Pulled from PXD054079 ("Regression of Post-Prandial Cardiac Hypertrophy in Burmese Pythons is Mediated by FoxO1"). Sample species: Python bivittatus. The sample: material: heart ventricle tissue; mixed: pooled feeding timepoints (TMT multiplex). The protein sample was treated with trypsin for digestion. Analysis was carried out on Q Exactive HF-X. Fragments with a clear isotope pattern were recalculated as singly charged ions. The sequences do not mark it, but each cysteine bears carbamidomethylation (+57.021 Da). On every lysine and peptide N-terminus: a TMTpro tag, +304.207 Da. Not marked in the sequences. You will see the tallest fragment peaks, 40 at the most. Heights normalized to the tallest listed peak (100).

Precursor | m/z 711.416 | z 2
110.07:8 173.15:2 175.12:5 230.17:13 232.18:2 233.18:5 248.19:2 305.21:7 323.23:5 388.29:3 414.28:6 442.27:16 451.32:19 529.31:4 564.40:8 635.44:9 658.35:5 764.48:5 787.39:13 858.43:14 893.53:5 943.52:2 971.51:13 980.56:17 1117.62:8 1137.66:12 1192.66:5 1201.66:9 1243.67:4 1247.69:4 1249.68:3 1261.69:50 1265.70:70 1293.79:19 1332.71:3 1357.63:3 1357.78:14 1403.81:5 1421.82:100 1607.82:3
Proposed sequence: HSEEALK
Reliability: 99%
Close rivals: none in contention
Modified residues: only the fixed ones
Calculated monoisotopic mass: 1420.8171 Da
Matched intensity: 50%
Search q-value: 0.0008
From protein: Archaemetzincin-2 (AMZ2, A0A9F2KV69)
Residues whose order the peaks leave open: none
Explained peaks:
110.07 8 H immonium
173.15 2 unknown
175.12 5 unknown
230.17 13 unknown
232.18 2 unknown
233.18 5 unknown
248.19 2 unknown
305.21 7 whole tag
323.23 5 unknown
388.29 3 unknown
414.28 6 a_1
442.27 16 b_1
451.32 19 y_1
529.31 4 b_2
564.40 8 y_2
635.44 9 y_3
658.35 5 b_3
764.48 5 y_4
787.39 13 b_4
858.43 14 b_5
893.53 5 y_5
943.52 2 a_6
971.51 13 b_6
980.56 17 y_6
1117.62 8 unknown
1137.66 12 unknown
1192.66 5 unknown
1201.66 9 unknown
1243.67 4 unknown
1247.69 4 unknown
1249.68 3 unknown
1261.69 50 unknown
1265.70 70 unknown
1293.79 19 unknown
1332.71 3 unknown
1357.63 3 unknown
1357.78 14 unknown
1403.81 5 unknown
1421.82 100 p
1607.82 3 unknown